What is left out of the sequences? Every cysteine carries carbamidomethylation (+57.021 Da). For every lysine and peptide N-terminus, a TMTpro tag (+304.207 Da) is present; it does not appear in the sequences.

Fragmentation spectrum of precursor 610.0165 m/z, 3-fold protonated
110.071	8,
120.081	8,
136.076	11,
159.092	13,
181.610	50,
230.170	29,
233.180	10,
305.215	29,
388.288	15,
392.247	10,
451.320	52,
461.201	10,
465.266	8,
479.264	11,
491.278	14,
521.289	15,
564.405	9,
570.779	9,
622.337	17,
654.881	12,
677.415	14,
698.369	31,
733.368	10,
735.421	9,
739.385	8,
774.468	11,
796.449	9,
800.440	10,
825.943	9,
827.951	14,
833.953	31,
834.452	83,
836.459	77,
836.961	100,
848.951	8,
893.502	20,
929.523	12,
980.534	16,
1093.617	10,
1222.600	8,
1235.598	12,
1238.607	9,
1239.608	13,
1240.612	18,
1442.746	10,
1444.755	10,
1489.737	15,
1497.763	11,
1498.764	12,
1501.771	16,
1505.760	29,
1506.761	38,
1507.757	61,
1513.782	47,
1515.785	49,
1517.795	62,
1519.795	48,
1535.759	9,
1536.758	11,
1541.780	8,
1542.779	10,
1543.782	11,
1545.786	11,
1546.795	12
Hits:
  SETILSPPPEK plus a sodium ion in place of a proton (+21.982 Da), site not determined | 0.40
  something else | 0.60
Peak assignments: 451.32 (y1), 305.22 (tag ion), 893.50 (y5), 622.34 (b3), 980.53 (y6), 521.29 (b2), 1093.62 (y7), 392.25 (b1), 735.42 (b4), 796.45 (y4)

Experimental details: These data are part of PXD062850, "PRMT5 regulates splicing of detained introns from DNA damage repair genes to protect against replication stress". The biological material was derived from Homo sapiens. Conditions of this sample: material: Merkel cell carcinoma cells. Enzymatic digestion was performed using trypsin. Note that the data were acquired on Orbitrap Eclipse with HCD fragmentation.